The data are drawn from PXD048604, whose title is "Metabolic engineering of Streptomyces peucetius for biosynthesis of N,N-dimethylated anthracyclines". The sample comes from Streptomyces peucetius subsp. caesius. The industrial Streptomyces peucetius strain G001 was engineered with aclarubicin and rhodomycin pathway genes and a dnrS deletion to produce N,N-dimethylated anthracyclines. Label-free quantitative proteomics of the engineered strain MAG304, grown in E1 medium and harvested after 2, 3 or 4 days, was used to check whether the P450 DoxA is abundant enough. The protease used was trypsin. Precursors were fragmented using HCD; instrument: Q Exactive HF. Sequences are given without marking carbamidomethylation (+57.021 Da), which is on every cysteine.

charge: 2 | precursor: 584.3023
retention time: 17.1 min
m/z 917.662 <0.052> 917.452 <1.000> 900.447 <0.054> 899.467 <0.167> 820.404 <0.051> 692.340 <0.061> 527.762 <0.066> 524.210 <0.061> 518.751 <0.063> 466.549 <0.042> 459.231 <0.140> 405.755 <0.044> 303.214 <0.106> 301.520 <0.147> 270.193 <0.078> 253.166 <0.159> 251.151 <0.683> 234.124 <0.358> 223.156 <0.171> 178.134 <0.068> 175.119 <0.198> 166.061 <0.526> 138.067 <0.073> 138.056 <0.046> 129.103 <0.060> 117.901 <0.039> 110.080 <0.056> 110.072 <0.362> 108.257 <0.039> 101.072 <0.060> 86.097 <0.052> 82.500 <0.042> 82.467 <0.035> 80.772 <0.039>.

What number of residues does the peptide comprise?
9 amino acid residues.

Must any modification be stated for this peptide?
No, there is none to report.

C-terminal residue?
Arginine (R)

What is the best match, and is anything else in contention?
IHPQEMEKR
Match confidence: 99%

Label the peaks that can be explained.
* 917.45 = y7
* 251.15 = b2
* 110.07 = imm. H
* 175.12 = y1
* 223.16 = a2
* 459.23 = y7^2
* 303.21 = y2
* 527.76 = y8^2
* 518.75 = y8-18^2
* 692.34 = y5
* 101.07 = imm. Q
* 86.10 = imm. L/I
* 820.40 = y6

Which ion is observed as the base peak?
That peak, m/z 917.452, is y7: the last 7 residues (PQEMEKR), charge 1+.

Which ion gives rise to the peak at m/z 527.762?
The peak at m/z 527.762 belongs to y8^2, i.e. the last 8 residues (HPQEMEKR), charge 2+.